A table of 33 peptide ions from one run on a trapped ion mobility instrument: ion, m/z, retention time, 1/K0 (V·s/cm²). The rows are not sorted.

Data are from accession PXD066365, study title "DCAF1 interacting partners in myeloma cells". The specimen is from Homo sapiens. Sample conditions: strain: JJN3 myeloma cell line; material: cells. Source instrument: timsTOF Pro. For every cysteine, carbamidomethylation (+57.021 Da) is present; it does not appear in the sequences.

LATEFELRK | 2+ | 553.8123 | 48.9 min | 0.868
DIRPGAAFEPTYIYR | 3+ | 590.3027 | 81.0 min | 0.842
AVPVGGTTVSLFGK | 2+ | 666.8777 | 79.0 min | 0.947
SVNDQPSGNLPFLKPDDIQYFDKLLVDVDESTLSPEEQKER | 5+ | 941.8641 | 112.2 min | 1.053
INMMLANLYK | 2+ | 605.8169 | 86.6 min | 0.911
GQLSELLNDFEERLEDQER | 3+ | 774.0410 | 108.6 min | 0.945
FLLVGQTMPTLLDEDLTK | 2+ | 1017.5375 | 108.4 min | 1.188
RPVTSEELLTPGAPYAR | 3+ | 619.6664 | 65.2 min | 0.833
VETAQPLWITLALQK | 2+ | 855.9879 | 103.3 min | 1.078
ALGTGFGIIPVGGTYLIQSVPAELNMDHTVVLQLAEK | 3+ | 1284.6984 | 115.3 min | 1.223
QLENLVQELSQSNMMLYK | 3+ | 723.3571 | 107.0 min | 0.940
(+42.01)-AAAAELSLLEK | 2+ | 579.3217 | 98.6 min | 0.890
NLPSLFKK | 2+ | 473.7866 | 53.2 min | 0.809
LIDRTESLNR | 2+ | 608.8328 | 37.0 min | 0.918
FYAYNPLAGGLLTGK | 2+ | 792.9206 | 97.5 min | 1.034
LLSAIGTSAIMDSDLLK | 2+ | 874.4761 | 100.8 min | 1.108
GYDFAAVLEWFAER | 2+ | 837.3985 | 116.8 min | 1.051
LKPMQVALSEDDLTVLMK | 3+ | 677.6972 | 97.3 min | 0.863
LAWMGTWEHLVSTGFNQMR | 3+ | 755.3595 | 108.1 min | 0.901
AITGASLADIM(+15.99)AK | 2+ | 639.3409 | 65.3 min | 0.920
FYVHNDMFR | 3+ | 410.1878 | 60.4 min | 0.756
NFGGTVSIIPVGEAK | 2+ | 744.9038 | 82.6 min | 0.976
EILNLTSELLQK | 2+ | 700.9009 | 94.7 min | 0.997
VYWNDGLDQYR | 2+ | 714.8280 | 74.9 min | 0.968
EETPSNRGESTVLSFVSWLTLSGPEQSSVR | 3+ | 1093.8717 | 112.2 min | 1.012
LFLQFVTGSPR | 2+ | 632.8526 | 91.7 min | 0.923
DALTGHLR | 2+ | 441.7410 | 37.4 min | 0.791
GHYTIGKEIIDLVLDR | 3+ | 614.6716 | 99.1 min | 0.876
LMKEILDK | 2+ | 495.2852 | 44.3 min | 0.820
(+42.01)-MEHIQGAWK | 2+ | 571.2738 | 66.2 min | 0.866
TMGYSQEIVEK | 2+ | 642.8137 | 51.1 min | 0.926
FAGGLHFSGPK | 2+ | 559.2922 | 52.6 min | 0.879
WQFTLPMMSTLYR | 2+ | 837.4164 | 109.3 min | 1.057